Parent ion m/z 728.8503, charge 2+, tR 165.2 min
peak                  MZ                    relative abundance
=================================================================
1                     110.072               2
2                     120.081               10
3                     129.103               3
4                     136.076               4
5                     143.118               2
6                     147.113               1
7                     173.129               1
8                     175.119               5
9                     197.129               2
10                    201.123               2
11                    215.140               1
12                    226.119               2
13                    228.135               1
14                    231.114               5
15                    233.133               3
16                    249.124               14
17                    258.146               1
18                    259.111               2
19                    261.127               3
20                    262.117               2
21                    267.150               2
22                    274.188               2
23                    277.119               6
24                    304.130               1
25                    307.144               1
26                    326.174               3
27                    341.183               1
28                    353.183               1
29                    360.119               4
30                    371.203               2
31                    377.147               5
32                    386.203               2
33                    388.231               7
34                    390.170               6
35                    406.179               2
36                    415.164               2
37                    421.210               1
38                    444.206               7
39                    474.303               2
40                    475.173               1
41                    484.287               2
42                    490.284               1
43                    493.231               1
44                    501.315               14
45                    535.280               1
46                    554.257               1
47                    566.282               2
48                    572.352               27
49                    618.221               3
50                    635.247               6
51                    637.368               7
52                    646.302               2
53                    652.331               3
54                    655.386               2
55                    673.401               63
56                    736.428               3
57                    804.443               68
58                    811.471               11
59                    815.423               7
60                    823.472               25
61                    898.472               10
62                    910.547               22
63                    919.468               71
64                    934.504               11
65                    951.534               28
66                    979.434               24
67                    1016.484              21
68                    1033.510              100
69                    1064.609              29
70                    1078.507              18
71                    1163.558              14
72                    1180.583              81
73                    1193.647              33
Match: EFFNDMTALNVR
Match confidence: secure, 99%
Modified residues: none
Precursor mass error: +3.0 ppm
Share of listed intensity explained: 63%
Bond coverage: 10 of 11
Assigned peaks:
ion	m/z
Imm-F	120.081
y1	175.119
LN internal	228.135
a2	249.124
b2-H2O	259.111
FN internal	262.117
y2	274.188
b2	277.119
MTA internal	304.130
y3-NH3	371.203
FND internal	377.147
y3	388.231
b3-H2O	406.179
y4-NH3	484.287
y4	501.315
y5	572.352
b5-H2O	635.247
y6-H2O	655.386
y6	673.401
y7	804.443
y8	919.468
y9-NH3	1016.484
y9	1033.510
y10-NH3	1163.558
y10	1180.583

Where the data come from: Species in the dataset: Homo sapiens and Toxoplasma gondii RH. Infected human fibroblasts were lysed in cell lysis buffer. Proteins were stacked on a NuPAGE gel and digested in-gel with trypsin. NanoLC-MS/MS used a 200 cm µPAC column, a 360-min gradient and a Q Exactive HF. Conditions of this sample: strain: RH AP2XII-1 mAID / AP2XI-2 mAID; material: infected human foreskin fibroblast cells; genotype: AP2XII-1 and AP2XI-2 conditional double knockdown (auxin-inducible degron); treatment: indole-3-acetic acid (AP2 depletion); time: 48 h; medium: DMEM with 10% fetal bovine serum. Proteolytic enzyme: trypsin. The mass spectrometer was Q Exactive HF.